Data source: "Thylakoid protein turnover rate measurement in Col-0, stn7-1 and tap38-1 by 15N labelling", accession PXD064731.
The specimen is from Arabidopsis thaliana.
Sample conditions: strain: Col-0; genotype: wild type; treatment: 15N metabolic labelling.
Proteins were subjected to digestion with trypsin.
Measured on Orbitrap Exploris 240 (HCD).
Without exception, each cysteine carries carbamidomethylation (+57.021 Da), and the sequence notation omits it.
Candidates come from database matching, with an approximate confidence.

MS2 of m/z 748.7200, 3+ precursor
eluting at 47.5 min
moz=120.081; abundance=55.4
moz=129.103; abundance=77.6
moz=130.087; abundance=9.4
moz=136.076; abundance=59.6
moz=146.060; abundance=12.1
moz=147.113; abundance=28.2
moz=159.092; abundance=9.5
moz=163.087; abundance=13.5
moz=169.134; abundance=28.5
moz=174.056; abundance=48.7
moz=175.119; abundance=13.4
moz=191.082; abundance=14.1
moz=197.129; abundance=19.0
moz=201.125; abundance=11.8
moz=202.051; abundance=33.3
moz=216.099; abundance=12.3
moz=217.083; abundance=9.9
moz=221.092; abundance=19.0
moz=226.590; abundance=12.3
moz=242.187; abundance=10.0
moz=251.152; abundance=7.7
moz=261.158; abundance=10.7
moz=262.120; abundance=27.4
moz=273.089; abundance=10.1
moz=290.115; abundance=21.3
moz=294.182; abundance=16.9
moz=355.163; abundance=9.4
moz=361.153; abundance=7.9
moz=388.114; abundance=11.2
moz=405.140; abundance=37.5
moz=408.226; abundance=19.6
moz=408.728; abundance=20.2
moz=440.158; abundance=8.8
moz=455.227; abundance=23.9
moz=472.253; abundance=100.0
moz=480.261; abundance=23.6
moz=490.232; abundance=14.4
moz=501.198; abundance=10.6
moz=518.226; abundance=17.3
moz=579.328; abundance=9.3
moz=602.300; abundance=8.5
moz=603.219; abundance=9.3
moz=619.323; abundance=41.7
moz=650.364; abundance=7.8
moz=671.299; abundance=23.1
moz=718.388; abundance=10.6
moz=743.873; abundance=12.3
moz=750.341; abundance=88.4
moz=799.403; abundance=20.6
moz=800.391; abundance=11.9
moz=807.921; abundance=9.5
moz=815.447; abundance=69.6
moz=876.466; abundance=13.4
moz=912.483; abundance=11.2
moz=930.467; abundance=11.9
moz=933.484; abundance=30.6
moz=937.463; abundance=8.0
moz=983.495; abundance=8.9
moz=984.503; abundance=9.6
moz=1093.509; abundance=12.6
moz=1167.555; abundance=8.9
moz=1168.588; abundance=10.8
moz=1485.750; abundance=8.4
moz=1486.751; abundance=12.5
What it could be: {"W(diox)ADIIKPGSVNTDPVFPNNK": 0.90}
Modified residues: dioxidation on W1; Chemical formula: C101H154N26O32; Calculated mass: 2243.1222 Da; Intensity explained: 49%; Bond coverage: 11 of 19; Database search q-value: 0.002; Precursor neutral mass: 2243.138 Da; Order taken from the database: W1-A2, I5-K6, P7-T12, P17-N18
Assigned peaks: y4 at 472.253, y1-H2O at 129.103, y7 at 815.447, immonium F at 120.081, y5 at 619.323, b3 at 405.140, y1 at 147.113, a2 at 262.120, y4-NH3 at 455.227, b2 at 290.115, y7++ isotope at 408.728, y7++ at 408.226, b4 at 518.226, a4 at 490.232, a1 at 191.082, y14 isotope at 1486.751, y8 at 930.467, y2 at 261.158, y6 at 718.388, b9-NH3 isotope at 984.503, immonium W at 159.092, y1-NH3 at 130.087, b9-NH3 at 983.495, y5-NH3 at 602.300, y14 at 1485.750